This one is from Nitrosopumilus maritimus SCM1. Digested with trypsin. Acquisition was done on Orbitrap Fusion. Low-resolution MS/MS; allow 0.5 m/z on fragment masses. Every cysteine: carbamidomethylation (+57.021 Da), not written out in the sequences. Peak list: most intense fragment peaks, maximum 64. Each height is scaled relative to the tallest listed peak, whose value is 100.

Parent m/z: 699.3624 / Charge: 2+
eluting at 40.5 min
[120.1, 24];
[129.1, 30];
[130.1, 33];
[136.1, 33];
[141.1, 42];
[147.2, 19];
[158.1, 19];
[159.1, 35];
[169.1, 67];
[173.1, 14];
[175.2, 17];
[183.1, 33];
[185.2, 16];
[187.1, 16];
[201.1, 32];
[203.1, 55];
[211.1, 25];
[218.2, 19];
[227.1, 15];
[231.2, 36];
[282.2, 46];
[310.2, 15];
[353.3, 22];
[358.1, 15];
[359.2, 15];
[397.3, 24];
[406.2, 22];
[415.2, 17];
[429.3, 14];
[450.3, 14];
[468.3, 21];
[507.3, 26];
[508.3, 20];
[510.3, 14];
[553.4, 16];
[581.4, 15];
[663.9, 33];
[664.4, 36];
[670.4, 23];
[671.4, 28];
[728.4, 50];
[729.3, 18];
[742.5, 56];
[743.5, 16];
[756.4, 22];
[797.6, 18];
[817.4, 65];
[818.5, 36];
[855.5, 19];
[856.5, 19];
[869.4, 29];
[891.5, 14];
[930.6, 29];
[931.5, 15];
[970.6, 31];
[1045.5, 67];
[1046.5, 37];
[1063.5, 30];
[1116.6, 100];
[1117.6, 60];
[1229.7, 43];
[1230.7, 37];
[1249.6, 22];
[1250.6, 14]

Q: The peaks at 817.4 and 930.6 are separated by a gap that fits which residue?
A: Taking the difference yields 113.2, in agreement with leucine or isoleucine (L/I), residue mass 113.1.

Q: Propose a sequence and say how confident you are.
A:
#1 APLADIFYTGMAK (99%)

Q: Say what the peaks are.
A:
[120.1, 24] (F immonium);
[129.1, 30] (y1-H2O);
[130.1, 33] (?);
[136.1, 33] (Y immonium);
[141.1, 42] (a2);
[147.2, 19] (y1);
[158.1, 19] (?);
[159.1, 35] (?);
[169.1, 67] (b2);
[173.1, 14] (?);
[175.2, 17] (?);
[183.1, 33] (?);
[185.2, 16] (?);
[187.1, 16] (?);
[201.1, 32] (y2-NH3);
[203.1, 55] (?);
[211.1, 25] (?);
[218.2, 19] (y2);
[227.1, 15] (?);
[231.2, 36] (?);
[282.2, 46] (b3);
[310.2, 15] (?);
[353.3, 22] (b4);
[358.1, 15] (?);
[359.2, 15] (?);
[397.3, 24] (?);
[406.2, 22] (y4);
[415.2, 17] (?);
[429.3, 14] (?);
[450.3, 14] (b5-H2O);
[468.3, 21] (b5);
[507.3, 26] (y5);
[508.3, 20] (?);
[510.3, 14] (?);
[553.4, 16] (?);
[581.4, 15] (b6);
[663.9, 33] (y12++);
[664.4, 36] (?);
[670.4, 23] (y6);
[671.4, 28] (?);
[728.4, 50] (b7);
[729.3, 18] (b7 13C);
[742.5, 56] (?);
[743.5, 16] (?);
[756.4, 22] (?);
[797.6, 18] (?);
[817.4, 65] (y7);
[818.5, 36] (y7 13C);
[855.5, 19] (?);
[856.5, 19] (?);
[869.4, 29] (?);
[891.5, 14] (b8);
[930.6, 29] (y8);
[931.5, 15] (y8 13C);
[970.6, 31] (?);
[1045.5, 67] (y9);
[1046.5, 37] (y9 13C);
[1063.5, 30] (?);
[1116.6, 100] (y10);
[1117.6, 60] (y10 13C);
[1229.7, 43] (y11);
[1230.7, 37] (y11 13C);
[1249.6, 22] (?);
[1250.6, 14] (?)

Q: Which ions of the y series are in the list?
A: y1, y2, y4, y5, y6, y7, y8, y9, y10, y11 and y12.